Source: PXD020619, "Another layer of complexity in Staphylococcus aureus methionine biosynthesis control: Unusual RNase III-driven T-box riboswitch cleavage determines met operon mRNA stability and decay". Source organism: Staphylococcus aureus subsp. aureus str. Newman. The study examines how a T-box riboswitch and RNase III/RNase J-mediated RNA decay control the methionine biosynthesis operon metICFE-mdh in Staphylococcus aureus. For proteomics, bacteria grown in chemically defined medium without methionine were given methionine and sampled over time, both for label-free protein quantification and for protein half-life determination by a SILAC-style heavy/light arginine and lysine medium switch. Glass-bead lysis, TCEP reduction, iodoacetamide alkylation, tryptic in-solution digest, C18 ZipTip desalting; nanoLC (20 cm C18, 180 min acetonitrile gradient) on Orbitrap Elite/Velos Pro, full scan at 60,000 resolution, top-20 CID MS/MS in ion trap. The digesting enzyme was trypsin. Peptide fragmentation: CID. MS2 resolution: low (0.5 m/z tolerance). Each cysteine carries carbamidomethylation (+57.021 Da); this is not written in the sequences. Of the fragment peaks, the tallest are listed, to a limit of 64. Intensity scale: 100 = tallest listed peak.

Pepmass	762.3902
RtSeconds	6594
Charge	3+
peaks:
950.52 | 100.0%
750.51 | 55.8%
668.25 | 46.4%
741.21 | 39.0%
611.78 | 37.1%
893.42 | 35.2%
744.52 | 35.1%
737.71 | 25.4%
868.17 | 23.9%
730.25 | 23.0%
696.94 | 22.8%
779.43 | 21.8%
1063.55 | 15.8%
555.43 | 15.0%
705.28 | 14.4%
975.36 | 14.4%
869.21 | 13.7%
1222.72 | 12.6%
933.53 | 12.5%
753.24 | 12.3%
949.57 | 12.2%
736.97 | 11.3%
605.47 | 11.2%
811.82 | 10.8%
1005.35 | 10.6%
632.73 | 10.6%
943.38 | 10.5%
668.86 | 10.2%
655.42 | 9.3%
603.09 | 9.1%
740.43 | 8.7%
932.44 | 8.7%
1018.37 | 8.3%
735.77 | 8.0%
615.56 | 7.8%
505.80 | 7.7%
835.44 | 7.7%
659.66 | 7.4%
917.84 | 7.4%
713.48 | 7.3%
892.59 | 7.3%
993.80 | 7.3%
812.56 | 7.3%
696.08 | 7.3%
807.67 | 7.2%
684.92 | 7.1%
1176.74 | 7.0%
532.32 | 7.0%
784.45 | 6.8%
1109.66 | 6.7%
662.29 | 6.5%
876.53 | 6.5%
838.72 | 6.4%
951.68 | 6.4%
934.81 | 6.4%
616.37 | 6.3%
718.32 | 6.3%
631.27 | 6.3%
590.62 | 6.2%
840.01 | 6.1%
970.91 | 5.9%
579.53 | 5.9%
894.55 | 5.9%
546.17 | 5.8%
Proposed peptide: EIK[+8.0142]DNPAAYVLLGYNDTTNR[+10.0083] (prob. 99%)
PTMs: a heavy SILAC label on K3 and a heavy SILAC label on R20
Chemical formula: C87[13C]12H155N21[15N]6O34
Share of listed intensity explained: 43%
Bonds covered: 9 of 19
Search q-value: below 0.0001
Protein's organism: Staphylococcus aureus
Order not fixed by the main ion series: E1-P6, A7-Y9, D16-T17, T18-R20
Peak identities:
b9++: 505.80
y9++: 532.32
b10++: 555.43
b11-H2O++: 603.09
b11++: 611.78
b12++: 668.25
b13++: 696.94
b6+: 705.28
y6+: 730.25
b15++: 835.44
y7+: 893.42
y7+ isotope: 894.55
y8-H2O+: 932.44
b17++: 943.38
y8+: 950.52
y8+ isotope: 951.68
y9+: 1063.55
b10+: 1109.66
y10+: 1176.74
b11+: 1222.72